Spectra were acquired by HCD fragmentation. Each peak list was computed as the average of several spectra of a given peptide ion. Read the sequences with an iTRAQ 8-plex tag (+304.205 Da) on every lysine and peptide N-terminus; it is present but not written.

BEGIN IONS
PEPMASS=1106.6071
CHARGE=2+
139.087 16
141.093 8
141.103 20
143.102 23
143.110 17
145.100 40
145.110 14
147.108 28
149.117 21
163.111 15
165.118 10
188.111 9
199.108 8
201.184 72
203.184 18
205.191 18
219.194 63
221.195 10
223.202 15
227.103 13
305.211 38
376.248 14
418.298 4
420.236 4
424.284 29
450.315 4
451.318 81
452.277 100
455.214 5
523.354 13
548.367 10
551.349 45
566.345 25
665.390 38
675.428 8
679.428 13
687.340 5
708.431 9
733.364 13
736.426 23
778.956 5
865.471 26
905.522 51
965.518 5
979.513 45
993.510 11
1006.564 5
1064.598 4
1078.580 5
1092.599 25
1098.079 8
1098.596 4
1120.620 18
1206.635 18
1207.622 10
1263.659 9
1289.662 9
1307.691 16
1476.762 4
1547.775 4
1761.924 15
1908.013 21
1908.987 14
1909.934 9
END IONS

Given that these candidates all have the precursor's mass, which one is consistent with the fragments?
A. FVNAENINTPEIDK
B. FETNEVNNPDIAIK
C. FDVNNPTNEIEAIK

Which one? A, FVNAENINTPEIDK. b and y ion matches: 16 for A, 3 for B and 6 for C.

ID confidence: 99%
Annotation: b1 = 452.277, y1 = 451.318, y5 = 905.522, b2 = 551.349, b6 = 979.513, tag ion = 305.211, b3 = 665.390, a1 = 424.284, b5 = 865.471, b7 = 1092.599, y2 = 566.345, b4 = 736.426, y7 = 1120.620, b8 = 1206.635, b9 = 1307.691, internal PE = 227.103, y3 = 679.428, a2 = 523.354, b8 isotope = 1207.622, a4 = 708.431, b9-H2O = 1289.662, prec-NH3^2+ = 1098.079, internal TP = 199.108, internal PEID = 455.214, y6 = 1006.564, a7 = 1064.598, y10 = 1476.762, prec-NH3^2+ isotope = 1098.596